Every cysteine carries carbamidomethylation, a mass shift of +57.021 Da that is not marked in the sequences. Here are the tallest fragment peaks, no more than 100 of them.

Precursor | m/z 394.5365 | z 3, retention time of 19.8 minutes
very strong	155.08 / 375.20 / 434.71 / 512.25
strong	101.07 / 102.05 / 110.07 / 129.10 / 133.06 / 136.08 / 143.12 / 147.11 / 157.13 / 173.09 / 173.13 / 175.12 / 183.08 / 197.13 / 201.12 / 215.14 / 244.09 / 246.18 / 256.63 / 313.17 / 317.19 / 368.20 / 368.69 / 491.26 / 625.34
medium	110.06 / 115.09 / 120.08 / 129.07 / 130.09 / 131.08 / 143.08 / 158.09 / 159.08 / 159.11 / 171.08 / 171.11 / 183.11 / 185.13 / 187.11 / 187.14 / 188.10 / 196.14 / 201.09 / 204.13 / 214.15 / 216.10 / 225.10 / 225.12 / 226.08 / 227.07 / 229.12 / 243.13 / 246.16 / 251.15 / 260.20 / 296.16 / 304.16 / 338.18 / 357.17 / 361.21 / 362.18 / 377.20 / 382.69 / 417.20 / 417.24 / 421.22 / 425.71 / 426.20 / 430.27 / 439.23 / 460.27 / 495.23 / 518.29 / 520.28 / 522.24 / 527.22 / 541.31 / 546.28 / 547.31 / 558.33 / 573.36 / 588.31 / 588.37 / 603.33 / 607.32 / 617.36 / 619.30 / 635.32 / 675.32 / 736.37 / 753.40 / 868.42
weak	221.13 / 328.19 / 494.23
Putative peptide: EALDQLHAER (confidence 0.99)
PTMs: none; Molecular formula: C49H80N16O18; Calculated monoisotopic mass: 1180.5836 Da; Mass error: +3.4 ppm; Explained intensity: 56%; Source protein: Adenosine deaminase (LOC116293184, A0A6P8HN78); Residues: 262-271; Order not shown by the fragments: E1-A2
Ion assignments: 101.07 -> imm(Q), 102.05 -> a1, 110.07 -> imm(H), 157.13 -> int AL-CO, 158.09 -> y1-NH3, 173.09 -> a2, 175.12 -> y1, 183.08 -> b2-H2O, 185.13 -> int AL, 188.10 -> y3++, 201.09 -> b2, 201.12 -> int LD-CO, 216.10 -> int DQ-CO, 229.12 -> int LD, 244.09 -> int DQ, 251.15 -> int LH, 256.63 -> y4++, 296.16 -> b3-H2O, 304.16 -> y2, 313.17 -> y5++, 357.17 -> int LDQ, 368.20 -> y6-H2O++, 368.69 -> y6-NH3++, 375.20 -> y3, 377.20 -> y6++, 425.71 -> y7-H2O++, 426.20 -> y7-NH3++, 434.71 -> y7++, 491.26 -> y8++, 494.23 -> int DQLH, 495.23 -> y4-NH3, 512.25 -> y4, 625.34 -> y5, 736.37 -> y6-NH3, 753.40 -> y6, 868.42 -> y7

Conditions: Derived from Actinia fragacea. Sample details: extract: SDT buffer protein extract, trypsin digest. The proteins were cleaved with trypsin. Instrument = Q Exactive HF.